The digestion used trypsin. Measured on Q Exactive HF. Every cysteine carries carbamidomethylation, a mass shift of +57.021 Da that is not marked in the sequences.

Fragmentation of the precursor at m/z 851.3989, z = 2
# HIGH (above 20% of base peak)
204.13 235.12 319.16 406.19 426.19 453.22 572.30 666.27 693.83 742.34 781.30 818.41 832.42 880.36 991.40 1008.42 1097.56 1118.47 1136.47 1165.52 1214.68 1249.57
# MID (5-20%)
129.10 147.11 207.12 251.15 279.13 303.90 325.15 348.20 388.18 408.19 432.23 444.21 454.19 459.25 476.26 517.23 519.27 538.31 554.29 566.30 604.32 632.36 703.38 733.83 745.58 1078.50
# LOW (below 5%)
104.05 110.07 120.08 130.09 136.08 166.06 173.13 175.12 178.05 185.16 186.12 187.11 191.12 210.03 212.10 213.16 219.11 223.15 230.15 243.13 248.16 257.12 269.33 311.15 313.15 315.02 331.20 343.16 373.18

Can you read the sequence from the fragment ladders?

The neutral mass calculated from the precursor m/z 851.3989 and charge 2+ is 1700.783 Da.

Here is the y series, read from the C-terminus and starting from water plus a proton (19.018):
y1 147.11: +128.09 = K
y2 204.13: +57.02 = G
y3 319.16: +115.03 = maybe D
y4 406.19: +87.03 = S
y6 666.27: +260.08 = a gap, perhaps E + M
y7 781.30: +115.03 = D
y8 880.36: +99.06 = V
y9 1008.42: +128.06 = Q
y10 1136.47: +128.05 = Q
y11 1249.57: +113.10 = L/I
The gap from the last y ion to the whole peptide (MH+) is 452.22, which corresponds to a stretch of undetermined residues

The b series goes from the N-terminus, and its starting value is a proton (1.007):
b2 219.11: +218.10 = a gap, perhaps A + F
b4 453.22: +234.11 = a gap, perhaps A + Y, or F + S, or H + P
b5 566.30: +113.08 = L/I

So far the sequence reads [gap 218.10][gap 234.11]LQQVD[gap 260.08]S[gap 115.03]GK, with masses in place of the unread parts. I and L are not distinguished.

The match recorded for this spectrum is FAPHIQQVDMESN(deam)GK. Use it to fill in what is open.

The gap of 218.10 is FA, calculated 218.106.
The gap of 234.11 is PH, calculated 234.112.
The gap of 260.08 is ME, calculated 260.083.
The gap of 115.03 is N(deam), calculated 115.027.
Calculated mass 1700.783 Da; observed 1700.783 Da.

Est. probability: 99%
Ions assigned:
m/z 104.05: imm M
m/z 110.07: imm H
m/z 120.08: imm F
m/z 129.10: y1-H2O
m/z 130.09: y1-NH3
m/z 147.11: y1
m/z 186.12: y2-H2O
m/z 187.11: y2-NH3
m/z 191.12: a2
m/z 204.13: y2
m/z 207.12: internal PH-CO
m/z 219.11: b2
m/z 223.15: internal HI-CO
m/z 235.12: internal PH
m/z 251.15: internal HI
m/z 257.12: internal QQ
m/z 319.16: y3
m/z 343.16: internal QVD
m/z 348.20: internal PHI
m/z 388.18: y4-H2O
m/z 406.19: y4
m/z 453.22: b4
m/z 517.23: y5-H2O
m/z 538.31: a5
m/z 566.30: b5
m/z 604.32: internal PHIQQ
m/z 666.27: y6
m/z 703.38: internal PHIQQV
m/z 733.83: y13-NH3++
m/z 742.34: y13++
m/z 781.30: y7
m/z 880.36: y8
m/z 991.40: y9-NH3
m/z 1008.42: y9
m/z 1118.47: y10-H2O
m/z 1136.47: y10
m/z 1249.57: y11